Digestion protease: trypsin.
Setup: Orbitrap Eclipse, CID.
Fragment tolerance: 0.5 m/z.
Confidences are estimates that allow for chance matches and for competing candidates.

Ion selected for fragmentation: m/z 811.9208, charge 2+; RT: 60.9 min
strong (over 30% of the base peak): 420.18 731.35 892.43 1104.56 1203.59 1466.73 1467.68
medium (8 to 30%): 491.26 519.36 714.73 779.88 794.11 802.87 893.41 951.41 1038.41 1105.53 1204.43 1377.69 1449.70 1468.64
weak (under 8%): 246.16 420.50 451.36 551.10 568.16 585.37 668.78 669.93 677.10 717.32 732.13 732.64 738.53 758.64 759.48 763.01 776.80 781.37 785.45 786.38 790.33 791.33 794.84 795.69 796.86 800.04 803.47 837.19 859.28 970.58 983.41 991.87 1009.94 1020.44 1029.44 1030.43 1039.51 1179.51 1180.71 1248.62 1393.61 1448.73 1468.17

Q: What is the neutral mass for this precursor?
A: First m/z − 1.00728, then × 2: 1621.827 Da.

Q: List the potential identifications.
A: (+304.21)-DVPDGYSPLEAR
Conf.: near certain
Lower-ranked matches: none close

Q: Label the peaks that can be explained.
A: 246.16 (y2), 420.18 (b1), 491.26 (a2), 519.36 (b2), 585.37 (y5), 731.35 (b4), 802.87 (p-H2O^2+), 892.43 (y8), 893.41 (y8 isotope), 951.41 (b6), 1020.44 (b7-H2O), 1038.41 (b7), 1039.51 (b7 isotope), 1104.56 (y10), 1105.53 (y10 isotope), 1203.59 (y11), 1204.43 (y11 isotope), 1248.62 (b9), 1377.69 (b10), 1448.73 (b11), 1449.70 (b11 isotope)

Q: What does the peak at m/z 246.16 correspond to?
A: The annotation at m/z 246.16 is y2, which stands for the last 2 residues (AR), charge 1+.

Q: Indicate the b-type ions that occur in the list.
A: b1, b2, b4, b6, b7, b9, b10 and b11.